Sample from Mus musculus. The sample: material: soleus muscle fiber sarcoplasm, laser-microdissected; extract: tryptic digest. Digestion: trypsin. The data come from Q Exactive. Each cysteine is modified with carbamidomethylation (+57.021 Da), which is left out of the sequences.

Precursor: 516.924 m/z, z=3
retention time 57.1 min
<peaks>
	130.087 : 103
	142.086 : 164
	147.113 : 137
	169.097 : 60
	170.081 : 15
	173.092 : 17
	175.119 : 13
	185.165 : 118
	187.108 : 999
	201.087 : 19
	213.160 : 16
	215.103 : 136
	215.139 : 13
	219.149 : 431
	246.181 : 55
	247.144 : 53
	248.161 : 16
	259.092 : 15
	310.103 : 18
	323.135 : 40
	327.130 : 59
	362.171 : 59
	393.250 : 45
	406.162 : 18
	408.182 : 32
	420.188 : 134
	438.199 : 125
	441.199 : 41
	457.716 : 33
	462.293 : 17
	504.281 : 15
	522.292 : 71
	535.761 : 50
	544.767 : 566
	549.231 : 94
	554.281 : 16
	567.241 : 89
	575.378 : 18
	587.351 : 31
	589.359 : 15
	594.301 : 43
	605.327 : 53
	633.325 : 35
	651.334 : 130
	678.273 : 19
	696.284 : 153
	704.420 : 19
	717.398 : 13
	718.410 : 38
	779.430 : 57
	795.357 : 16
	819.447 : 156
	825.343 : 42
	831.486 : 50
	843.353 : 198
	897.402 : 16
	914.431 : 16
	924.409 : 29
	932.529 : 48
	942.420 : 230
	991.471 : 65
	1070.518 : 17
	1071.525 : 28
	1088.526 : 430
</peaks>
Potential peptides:
- DVFVPD[Dehydrated]DKEEFVK	uncertain, 45%
- DVFVPDD[Dehydrated]KEEFVK	uncertain, 45%
Protein: Myosin-7 (Myh7, Q91Z83)
Protein positions: 36-48
Taxon: Mus musculus
Ion assignments for the first candidate: a2 at 187.108; y9++ at 544.767; internal-VF-CO at 219.149; y9 at 1088.526; internal-PD[Dehydrated]DKEE at 696.284; y1 at 147.113; b2 at 215.103; y5 at 651.334; internal-PD[Dehydrated]DK at 438.199; y1-NH3 at 130.087; internal-PD[Dehydrated]DKE at 567.241; y4 at 522.292; y8 at 991.471; b3 at 362.171; y6 at 779.430; y2 at 246.181; internal-VF at 247.144; y9-H2O++ at 535.761; y3 at 393.250; y10++ at 594.301; y5-H2O at 633.325; internal-EEF at 406.162; internal-PD[Dehydrated]D at 310.103; y9-H2O at 1070.518; internal-EE at 259.092; y4-H2O at 504.281